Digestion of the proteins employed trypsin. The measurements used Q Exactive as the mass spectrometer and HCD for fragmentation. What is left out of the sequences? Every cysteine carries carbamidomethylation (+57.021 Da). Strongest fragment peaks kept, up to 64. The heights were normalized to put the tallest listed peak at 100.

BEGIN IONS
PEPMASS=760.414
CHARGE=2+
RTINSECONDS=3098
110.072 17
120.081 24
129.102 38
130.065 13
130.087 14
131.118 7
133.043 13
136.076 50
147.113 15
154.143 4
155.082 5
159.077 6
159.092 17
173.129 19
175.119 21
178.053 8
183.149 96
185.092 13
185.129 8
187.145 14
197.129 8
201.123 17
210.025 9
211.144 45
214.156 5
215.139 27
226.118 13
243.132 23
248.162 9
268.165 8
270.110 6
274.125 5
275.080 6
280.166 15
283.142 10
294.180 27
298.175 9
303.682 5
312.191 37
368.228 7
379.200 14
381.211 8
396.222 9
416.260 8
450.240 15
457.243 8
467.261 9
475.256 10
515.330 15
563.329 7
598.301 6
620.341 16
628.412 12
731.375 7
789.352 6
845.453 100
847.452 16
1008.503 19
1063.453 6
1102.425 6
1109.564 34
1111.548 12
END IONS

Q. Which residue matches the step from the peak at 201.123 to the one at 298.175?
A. Subtraction gives 97.052, which matches the residue mass of proline (P) (97.053).

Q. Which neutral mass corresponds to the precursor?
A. 1518.813 Da, from (m/z − 1.00728) × 2.

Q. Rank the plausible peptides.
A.
1. LSPITYPQGLAMTK (0.99)

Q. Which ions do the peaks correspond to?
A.
129.10: y(1)-H2O
130.09: y(1)-NH3
136.08: Imm-Y
147.11: y(1)
173.13: a(2)
201.12: b(2)
248.16: y(2)
280.17: b(3)-H2O
283.14: internal-PQG
294.18: internal-PIT-H2O
298.18: b(3)
312.19: internal-PIT
379.20: y(3)
396.22: internal-PQGL
450.24: y(4)
467.26: internal-PQGLA
475.26: internal-PITY
563.33: y(5)
598.30: internal-PQGLAM
620.34: y(6)
731.38: y(7)-NH3
845.45: y(8)
1008.50: y(9)
1109.56: y(10)

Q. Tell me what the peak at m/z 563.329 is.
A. Ion y(5) is the peak at m/z 563.329: the last 5 residues (LAMTK), charge 1+.

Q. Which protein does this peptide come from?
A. Ras-related C3 botulinum toxin substrate 1 (RRG08_009228, A0AAE1B072), residues 134 to 147.

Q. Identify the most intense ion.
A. m/z 845.453, ion y(8), the last 8 residues (PQGLAMTK), charge 1+.